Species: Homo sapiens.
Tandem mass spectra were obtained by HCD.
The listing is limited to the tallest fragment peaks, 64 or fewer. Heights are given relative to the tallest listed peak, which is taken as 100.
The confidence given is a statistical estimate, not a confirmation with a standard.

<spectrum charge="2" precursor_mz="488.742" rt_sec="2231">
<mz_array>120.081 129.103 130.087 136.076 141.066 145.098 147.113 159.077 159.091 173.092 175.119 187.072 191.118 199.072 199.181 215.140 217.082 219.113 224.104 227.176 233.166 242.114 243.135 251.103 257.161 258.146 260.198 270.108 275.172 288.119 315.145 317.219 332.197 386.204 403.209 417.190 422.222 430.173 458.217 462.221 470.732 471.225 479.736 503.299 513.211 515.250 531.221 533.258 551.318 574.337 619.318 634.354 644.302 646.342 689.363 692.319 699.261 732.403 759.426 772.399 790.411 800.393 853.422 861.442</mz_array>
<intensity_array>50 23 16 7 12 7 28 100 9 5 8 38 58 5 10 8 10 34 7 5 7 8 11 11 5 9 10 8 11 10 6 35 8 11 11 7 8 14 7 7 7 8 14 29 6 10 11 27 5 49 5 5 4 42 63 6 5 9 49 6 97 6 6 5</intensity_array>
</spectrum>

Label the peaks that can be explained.
129.103  y1-H2O+
130.087  y1-NH3+
145.098  int(AT-CO)
147.113  y1+
159.077  a2+
159.091  imm(W)
173.092  int(AT)
187.072  b2+
199.072  int(TD-H2O)
217.082  int(TD)
260.198  y2+
270.108  b3-H2O+
288.119  b3+
315.145  int(AWG)
317.219  y3+
422.222  y8-H2O++
430.173  int(DAWG)
479.736  precursor-H2O++
503.299  y4+
574.337  y5+
689.363  y6+
772.399  y7-H2O+
790.411  y7+
861.442  y8+

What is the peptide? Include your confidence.
DATDAWGIK - 99%

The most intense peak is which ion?
The peak at m/z 159.077 is the ion a2+, which here means the first 2 residues (DA), charge 1+, minus CO.

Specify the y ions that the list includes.
y1, y2, y3, y4, y5, y6, y7 and y8.

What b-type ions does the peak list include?
b2 and b3.